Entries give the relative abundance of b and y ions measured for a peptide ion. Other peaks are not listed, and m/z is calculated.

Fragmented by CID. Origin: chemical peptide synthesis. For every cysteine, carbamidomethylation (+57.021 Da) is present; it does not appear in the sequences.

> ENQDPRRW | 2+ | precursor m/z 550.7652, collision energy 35
- 205.0972 2 [y1]
- 244.0928 3 [b2]
- 307.6797 100 [y4^2]
- 361.1983 3 [y2]
- 372.1514 2 [b3]
- 429.2225 3 [y6^2]
- 448.7203 24 [b7^2]
- 486.2439 34 [y7^2]
- 487.1783 12 [b4]
- 614.3521 46 [y4]
- 740.3322 2 [b6]
- 896.4333 1 [b7]

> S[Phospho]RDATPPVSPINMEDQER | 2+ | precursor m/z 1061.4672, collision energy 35
- 324.1068 2 [b2]
- 432.2201 52 [y3]
- 439.1337 8 [b3]
- 496.2159 3 [b9^2]
- 510.1708 2 [b4]
- 547.2471 15 [y4]
- 566.2586 1 [y9^2]
- 611.2185 21 [b5]
- 658.3057 1 [b12^2]
- 676.2897 3 [y5]
- 708.2712 2 [b6]
- 756.3616 9 [y13^2]
- 805.3240 1 [b7]
- 806.8854 16 [y14^2]
- 807.3301 10 [y6]
- 904.3924 15 [b8]
- 921.3730 8 [y7]
- 974.4113 4 [b17^2]
- 977.9680 55 [y17^2]
- 991.4244 8 [b9]
- 1034.4572 7 [y8]
- 1088.4772 1 [b10]
- 1131.5099 17 [y9]
- 1201.5613 4 [b11]
- 1218.5419 38 [y10]
- 1317.6104 2 [y11]
- 1414.6631 8 [y12]
- 1446.6447 2 [b13]
- 1511.7158 100 [y13]
- 1575.6873 8 [b14]
- 1612.7635 10 [y14]
- 1683.8007 33 [y15]
- 1690.7142 19 [b15]
- 1798.8276 4 [y16]
- 1947.8154 3 [b17]

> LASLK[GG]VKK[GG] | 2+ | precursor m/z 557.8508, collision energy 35
- 185.1284 5 [b2]
- 261.1557 25 [y1]
- 272.1605 6 [b3]
- 365.7321 9 [y4^2]
- 385.2445 2 [b4]
- 389.2507 22 [y2]
- 422.2742 13 [y5^2]
- 465.7902 100 [y6^2]
- 488.3191 37 [y3]
- 501.3087 69 [y7^2]
- 627.3824 19 [b5]
- 726.4509 22 [b6]
- 730.4570 35 [y4]
- 843.5411 9 [y5]
- 854.5458 17 [b7]
- 930.5731 17 [y6]
- 1001.6102 1 [y7]

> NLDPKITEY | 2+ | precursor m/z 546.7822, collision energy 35
- 182.0812 15 [y1]
- 228.1343 51 [b2]
- 311.1237 3 [y2]
- 343.1612 20 [b3]
- 375.7053 2 [y6^2]
- 412.1714 4 [y3]
- 440.2140 1 [b4]
- 456.2453 10 [b8^2]
- 489.7608 4 [y8^2]
- 525.2555 2 [y4]
- 653.3505 1 [y5]
- 681.3930 7 [b6]
- 750.4033 88 [y6]
- 782.4407 11 [b7]
- 865.4302 100 [y7]
- 911.4833 40 [b8]

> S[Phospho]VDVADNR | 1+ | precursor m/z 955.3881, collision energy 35
- 289.1619 33 [y2]
- 404.1888 10 [y3]
- 475.2259 25 [y4]
- 552.2065 1 [b5]
- 574.2944 100 [y5]
- 689.3213 38 [y6]
- 781.2764 5 [b7]
- 788.3897 72 [y7]

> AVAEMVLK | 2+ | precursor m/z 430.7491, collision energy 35
- 147.1128 2 [y1]
- 171.1128 23 [b2]
- 242.1499 3 [b3]
- 260.1969 4 [y2]
- 345.6964 2 [y6^2]
- 359.2653 1 [y3]
- 395.2306 2 [y7^2]
- 490.3058 2 [y4]
- 601.3014 2 [b6]
- 619.3484 6 [y5]
- 690.3855 100 [y6]
- 714.3855 4 [b7]

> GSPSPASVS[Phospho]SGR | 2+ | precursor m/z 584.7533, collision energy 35
- 319.1725 2 [y3]
- 329.1456 7 [b4]
- 372.1578 5 [y7^2]
- 420.6842 10 [y8^2]
- 464.2002 35 [y9^2]
- 486.1708 7 [y4]
- 497.2354 3 [b6]
- 512.7266 100 [y10^2]
- 672.2712 5 [y6]
- 683.3359 3 [b8]
- 743.3083 3 [y7]
- 840.3611 25 [y8]
- 927.3931 2 [y9]
- 1024.4459 1 [y10]